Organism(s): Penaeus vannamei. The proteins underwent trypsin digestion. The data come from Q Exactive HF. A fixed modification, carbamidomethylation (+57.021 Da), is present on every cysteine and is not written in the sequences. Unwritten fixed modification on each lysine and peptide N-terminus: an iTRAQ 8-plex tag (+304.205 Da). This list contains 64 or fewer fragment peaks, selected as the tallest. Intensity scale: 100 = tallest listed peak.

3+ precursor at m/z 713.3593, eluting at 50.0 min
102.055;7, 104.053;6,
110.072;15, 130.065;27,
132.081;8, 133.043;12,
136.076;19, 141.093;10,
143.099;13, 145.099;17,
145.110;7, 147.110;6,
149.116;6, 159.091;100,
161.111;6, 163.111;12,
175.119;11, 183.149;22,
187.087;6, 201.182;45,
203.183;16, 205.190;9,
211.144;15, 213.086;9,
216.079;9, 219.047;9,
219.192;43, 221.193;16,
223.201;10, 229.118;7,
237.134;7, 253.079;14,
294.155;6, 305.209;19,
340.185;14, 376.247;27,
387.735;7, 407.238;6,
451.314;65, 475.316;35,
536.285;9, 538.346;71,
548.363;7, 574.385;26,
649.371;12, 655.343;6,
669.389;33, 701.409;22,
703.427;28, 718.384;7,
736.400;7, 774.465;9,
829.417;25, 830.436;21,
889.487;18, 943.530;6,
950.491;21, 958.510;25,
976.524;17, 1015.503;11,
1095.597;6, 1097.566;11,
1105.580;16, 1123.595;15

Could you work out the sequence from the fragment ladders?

The neutral mass is 2137.056 Da for the 3+ precursor at m/z 713.3593.

Stepping through the y ions from the C-terminus, beginning from water plus a proton (19.018):
y1 451.314: +432.296 = K(+304.21)
y2 538.346: +87.032 = S
y3 669.389: +131.043 = M
y4 829.417: +160.028 = C(+57.02)
y5 1015.503: +186.086 = W
Interval from the last y ion to the full peptide (MH+): 1122.56 = an unassigned stretch

b fragments, read from the N-terminus, starting with one proton (1.007):
b1 376.247: +375.240 = A with the terminal +304.21
b2 475.316: +99.069 = V
b3 574.385: +99.069 = V
b4 703.427: +129.042 = E
b5 774.465: +71.038 = A
b6 889.487: +115.022 = D
b7 976.524: +87.037 = S
b8 1123.595: +147.071 = F

Answer: the peptide is AVVEADSFWCMSK, with calculated mass 2137.080 Da.

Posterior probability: 90%
Peak identities:
102.055  immonium E
104.053  immonium M
133.043  immonium C(cam)
159.091  immonium W
229.118  int(VE)
305.209  intact tag
376.247  b1
451.314  y1
475.316  b2
538.346  y2
574.385  b3
669.389  y3
703.427  b4
774.465  b5
829.417  y4
889.487  b6
958.510  b7-H2O
976.524  b7
1015.503  y5
1095.597  a8
1105.580  b8-H2O
1123.595  b8